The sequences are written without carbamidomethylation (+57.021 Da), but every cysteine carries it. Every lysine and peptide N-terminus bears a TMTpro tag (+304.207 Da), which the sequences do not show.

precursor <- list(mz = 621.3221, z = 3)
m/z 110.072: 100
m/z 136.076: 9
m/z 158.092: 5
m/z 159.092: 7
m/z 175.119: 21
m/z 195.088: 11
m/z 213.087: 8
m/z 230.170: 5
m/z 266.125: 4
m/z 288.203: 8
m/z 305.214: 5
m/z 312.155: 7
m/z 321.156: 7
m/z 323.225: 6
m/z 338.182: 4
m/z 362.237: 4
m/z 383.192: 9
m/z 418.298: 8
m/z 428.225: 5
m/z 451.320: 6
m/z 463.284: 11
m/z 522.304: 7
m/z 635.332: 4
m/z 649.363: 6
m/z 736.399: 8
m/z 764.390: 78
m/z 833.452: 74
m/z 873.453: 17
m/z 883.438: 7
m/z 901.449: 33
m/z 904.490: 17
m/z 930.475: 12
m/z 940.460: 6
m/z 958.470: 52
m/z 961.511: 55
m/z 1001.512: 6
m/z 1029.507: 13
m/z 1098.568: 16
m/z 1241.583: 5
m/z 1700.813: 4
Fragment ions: 110.072 imm H; 764.390 b4; 833.452 y7; 961.511 y9; 958.470 b6; 901.449 b5; 175.119 y1; 904.490 y8; 873.453 a5; 1098.568 y10; 1029.507 b7; 930.475 a6; 463.284 b2; 195.088 int. HG; 136.076 imm Y; 383.192 int. APDV; 213.087 int. PD; 736.399 y6; 883.438 b5-H2O; 522.304 y4; 159.092 imm W; 312.155 int. PDV; 321.156 y2-NH3; 940.460 b6-H2O; 1001.512 a7; 649.363 b3; 305.214 tag ion; 158.092 y1-NH3; 1241.583 b9; 362.237 b1; 266.125 int. HGA; 338.182 y2
Top hit: GTWDHGAPDVALYR
Certainty: 99%
Calculated mass: 1860.9443 Da; Share of listed intensity explained: 93%; Cleavages seen: 12 of 13; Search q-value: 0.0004; Order not shown by the fragments: A11-L12

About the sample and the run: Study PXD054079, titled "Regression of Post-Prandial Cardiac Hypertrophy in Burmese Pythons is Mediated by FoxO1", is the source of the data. The sample analysed here came from Python bivittatus. Sample details: material: heart ventricle tissue; mixed: pooled feeding timepoints (TMT multiplex). Peptides were produced with trypsin as the protease. Acquired on Q Exactive HF-X. Fragments with a clear isotope pattern were recalculated as singly charged ions.